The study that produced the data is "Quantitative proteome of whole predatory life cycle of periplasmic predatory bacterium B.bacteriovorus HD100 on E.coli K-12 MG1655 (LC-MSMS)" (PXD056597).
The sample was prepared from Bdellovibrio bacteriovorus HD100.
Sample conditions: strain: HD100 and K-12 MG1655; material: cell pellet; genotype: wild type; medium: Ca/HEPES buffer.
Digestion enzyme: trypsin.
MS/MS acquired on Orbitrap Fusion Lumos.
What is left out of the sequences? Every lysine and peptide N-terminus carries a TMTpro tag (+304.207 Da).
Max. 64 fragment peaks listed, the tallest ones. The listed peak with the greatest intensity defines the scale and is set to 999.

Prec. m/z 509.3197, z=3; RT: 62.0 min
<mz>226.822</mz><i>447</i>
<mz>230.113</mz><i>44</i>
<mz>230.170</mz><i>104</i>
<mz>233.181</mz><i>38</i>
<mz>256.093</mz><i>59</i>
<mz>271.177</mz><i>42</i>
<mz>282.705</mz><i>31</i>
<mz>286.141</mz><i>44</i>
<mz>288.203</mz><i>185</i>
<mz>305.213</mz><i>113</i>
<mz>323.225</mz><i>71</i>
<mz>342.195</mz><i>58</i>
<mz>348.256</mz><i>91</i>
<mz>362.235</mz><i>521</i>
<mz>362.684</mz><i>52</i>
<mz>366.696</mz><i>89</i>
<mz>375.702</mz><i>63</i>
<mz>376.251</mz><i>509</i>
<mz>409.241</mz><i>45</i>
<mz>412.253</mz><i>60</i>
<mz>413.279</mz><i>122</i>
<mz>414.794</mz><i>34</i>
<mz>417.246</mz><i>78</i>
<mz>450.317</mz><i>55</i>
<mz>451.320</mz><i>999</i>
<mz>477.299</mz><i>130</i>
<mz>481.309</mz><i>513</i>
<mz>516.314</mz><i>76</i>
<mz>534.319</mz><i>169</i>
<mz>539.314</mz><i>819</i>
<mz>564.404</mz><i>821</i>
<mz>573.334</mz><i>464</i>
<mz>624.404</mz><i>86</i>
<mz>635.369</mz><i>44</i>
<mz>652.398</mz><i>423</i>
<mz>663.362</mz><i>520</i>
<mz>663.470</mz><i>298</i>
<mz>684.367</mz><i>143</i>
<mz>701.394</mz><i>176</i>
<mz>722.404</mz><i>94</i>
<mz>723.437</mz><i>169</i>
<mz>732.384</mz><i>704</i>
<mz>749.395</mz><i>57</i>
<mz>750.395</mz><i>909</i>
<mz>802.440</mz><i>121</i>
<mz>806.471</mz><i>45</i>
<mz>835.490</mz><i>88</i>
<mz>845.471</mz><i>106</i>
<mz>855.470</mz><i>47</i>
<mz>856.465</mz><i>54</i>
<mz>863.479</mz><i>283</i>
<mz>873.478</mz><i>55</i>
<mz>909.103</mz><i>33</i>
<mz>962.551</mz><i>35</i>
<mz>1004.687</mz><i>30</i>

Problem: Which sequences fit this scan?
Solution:
#1 ATGESIVLK (near certain)

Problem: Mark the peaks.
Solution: 451.320 = y1, 564.404 = y2, 282.705 = y2^2, 663.470 = y3, 376.251 = b1, 477.299 = b2, 534.319 = b3, 663.362 = b4, 750.395 = b5, 863.479 = b6, 962.551 = b7, 516.314 = b3-H2O, 732.384 = b5-H2O, 845.471 = b6-H2O, 348.256 = a1, 635.369 = a4, 722.404 = a5, 305.213 = intact tag
Looks chimeric with: AYLATQGVEIR [z=3] - 288.203 = y2, 417.246 = y3, 539.314 = b2, 573.334 = y5, 652.398 = b3, 701.394 = y6, 723.437 = b4, 802.440 = y7, 873.478 = y8